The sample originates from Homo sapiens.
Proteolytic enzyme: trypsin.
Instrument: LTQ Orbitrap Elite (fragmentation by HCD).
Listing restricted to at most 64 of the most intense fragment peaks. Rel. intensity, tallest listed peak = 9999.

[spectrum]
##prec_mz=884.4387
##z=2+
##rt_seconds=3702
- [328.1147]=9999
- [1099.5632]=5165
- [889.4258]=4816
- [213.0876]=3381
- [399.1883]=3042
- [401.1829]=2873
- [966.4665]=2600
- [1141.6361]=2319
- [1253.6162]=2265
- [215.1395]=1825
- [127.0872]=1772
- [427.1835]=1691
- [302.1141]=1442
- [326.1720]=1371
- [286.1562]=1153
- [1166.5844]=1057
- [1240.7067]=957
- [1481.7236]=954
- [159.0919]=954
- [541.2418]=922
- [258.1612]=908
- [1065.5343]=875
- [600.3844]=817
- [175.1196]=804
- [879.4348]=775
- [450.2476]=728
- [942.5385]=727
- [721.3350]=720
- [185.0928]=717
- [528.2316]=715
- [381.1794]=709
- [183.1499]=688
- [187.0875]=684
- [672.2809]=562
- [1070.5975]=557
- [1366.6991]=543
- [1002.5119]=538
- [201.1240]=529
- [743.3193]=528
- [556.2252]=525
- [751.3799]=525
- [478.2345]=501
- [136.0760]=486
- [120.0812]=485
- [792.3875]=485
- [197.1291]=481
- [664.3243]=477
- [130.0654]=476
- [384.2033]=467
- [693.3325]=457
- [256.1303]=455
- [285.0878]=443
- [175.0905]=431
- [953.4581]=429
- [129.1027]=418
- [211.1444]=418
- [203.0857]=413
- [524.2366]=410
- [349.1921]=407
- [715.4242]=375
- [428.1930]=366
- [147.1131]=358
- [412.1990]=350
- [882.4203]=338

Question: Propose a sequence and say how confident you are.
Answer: EIPDDVPLPAGWEMAK (very strong, 99%)

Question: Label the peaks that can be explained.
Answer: 129.10 is y1-H2O, 147.11 is y1, 159.09 is immonium W, 201.12 is y2-NH3, 215.14 is a2, 326.17 is IPD internal, 328.11 is PDD internal, 349.19 is y3, 412.20 is PAGW internal, 427.18 is PDDV internal, 478.23 is y4, 524.24 is PDDVP internal, 541.24 is PAGWE internal, 672.28 is PAGWEM internal, 721.34 is y6, 889.43 is y8, 1002.51 is y9, 1099.56 is y10

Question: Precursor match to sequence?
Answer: The error is +4.5 ppm, given a calculated m/z of 884.4347.

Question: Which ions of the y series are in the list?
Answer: y1, y3, y4, y6, y8, y9 and y10.

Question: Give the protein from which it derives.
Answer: Transcriptional coactivator YAP1 (YAP1, P46937), residues 166 to 181.

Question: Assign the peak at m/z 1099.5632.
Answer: m/z 1099.5632 corresponds to y10, i.e. the last 10 residues (PLPAGWEMAK), charge 1+.